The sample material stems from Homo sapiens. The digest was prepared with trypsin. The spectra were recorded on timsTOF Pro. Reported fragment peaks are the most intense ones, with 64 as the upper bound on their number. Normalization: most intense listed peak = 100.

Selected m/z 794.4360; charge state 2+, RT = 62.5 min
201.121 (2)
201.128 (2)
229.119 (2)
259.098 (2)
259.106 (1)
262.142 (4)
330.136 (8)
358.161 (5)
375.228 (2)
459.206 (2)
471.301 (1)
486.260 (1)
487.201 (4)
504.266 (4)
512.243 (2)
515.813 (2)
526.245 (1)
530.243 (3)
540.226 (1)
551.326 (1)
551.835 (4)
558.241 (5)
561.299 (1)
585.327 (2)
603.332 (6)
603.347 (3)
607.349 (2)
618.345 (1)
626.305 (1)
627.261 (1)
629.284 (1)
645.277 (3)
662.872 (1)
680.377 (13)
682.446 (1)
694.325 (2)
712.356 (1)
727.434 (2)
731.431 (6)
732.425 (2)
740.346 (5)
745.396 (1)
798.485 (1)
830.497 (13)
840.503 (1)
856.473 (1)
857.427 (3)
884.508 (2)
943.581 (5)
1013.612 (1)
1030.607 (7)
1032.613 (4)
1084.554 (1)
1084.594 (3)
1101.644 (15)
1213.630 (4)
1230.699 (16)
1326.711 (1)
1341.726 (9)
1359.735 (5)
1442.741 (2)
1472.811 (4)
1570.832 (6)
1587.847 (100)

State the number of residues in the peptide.
14 residues in total.

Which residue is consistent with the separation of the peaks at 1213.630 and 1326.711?
The residue mass of leucine or isoleucine (L/I) is 113.084, which matches the gap of 113.081.

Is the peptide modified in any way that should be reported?
None.

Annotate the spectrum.
y2 262.142
y3 375.228
y4 504.266
y5 603.332
y6 731.431
y7 830.497
y8 943.581
y9 1030.607
y9 2+ 515.813
y10 1101.644
y10 2+ 551.326
y11 1230.699
y12 1359.735
y12 2+ 680.377
y13 1472.811
b2 229.119
b3 358.161
b4 487.201
b5 558.241
b6 645.277
b8 857.427
b10 1084.594
b11 1213.630
b12 1326.711
y4-H2O 486.260
y5-H2O 585.327
y11-NH3 2+ 607.349
y12-H2O 1341.726
b5-H2O 540.226
b6-H2O 627.261
b7-H2O 740.346
b13-H2O 2+ 712.356
a2 201.121
a4 459.206
a5 530.243
precursor 1587.847

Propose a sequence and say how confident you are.
DIEEASLVKVELDK (confidence 99%)

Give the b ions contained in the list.
b2, b3, b4, b5, b6, b8, b10, b11 and b12.

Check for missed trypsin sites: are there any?
Yes, 1: after K9.

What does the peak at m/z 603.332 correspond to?
m/z 603.332: y5, the last 5 residues (VELDK), charge 1+.

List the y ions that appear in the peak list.
y2, y3, y4, y5, y6, y7, y8, y9, y10, y11, y12 and y13.